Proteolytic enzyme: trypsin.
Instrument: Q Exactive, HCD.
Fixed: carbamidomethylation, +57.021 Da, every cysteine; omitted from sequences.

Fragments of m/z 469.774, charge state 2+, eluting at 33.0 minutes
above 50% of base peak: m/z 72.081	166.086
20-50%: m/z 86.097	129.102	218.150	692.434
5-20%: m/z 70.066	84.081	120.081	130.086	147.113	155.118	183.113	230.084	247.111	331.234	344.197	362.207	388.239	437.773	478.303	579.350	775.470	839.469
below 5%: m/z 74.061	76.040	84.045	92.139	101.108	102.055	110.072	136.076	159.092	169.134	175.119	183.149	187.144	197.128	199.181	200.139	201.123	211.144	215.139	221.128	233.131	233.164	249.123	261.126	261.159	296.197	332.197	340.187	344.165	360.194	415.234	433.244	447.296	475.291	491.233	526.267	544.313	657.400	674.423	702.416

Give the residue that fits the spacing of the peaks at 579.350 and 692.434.
The residue matching the gap of 113.084 is leucine or isoleucine (L/I), residue mass 113.084.

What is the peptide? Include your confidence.
VM[+15.9949]LTFIAK, almost certain

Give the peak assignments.
72.081 Imm-V | 86.097 Imm-L/I | 129.102 y(1)-H2O | 218.150 y(2) | 692.434 y(6) | 147.113 y(1) | 247.111 b(2) | 84.081 Imm-K-NH3 | 344.197 LTF-H2O internal | 120.081 Imm-F | 183.113 b(2)-CH4SO | 130.086 y(1)-NH3 | 437.773 parent-CH4SO++ | 579.350 y(5) | 362.207 LTF internal | 331.234 y(3) | 775.470 y(7)-CH4SO | 839.469 y(7) | 478.303 y(4) | 249.123 TF internal | 74.061 Imm-T | 200.139 y(2)-H2O | 233.131 M[+15.9949]L-CO internal | 261.126 M[+15.9949]L internal | 197.128 LT-H2O internal | 433.244 TFIA internal | 233.164 FI-CO internal | 215.139 LT internal | 475.291 LTFI internal | 544.313 b(5)-CH4SO | 201.123 y(2)-NH3 | 360.194 b(3) | 261.159 FI internal | 221.128 TF-CO internal | 657.400 b(6)-CH4SO | 296.197 b(3)-CH4SO | 101.108 Imm-K | 332.197 a(3) | 674.423 y(6)-H2O | 187.144 LT-CO internal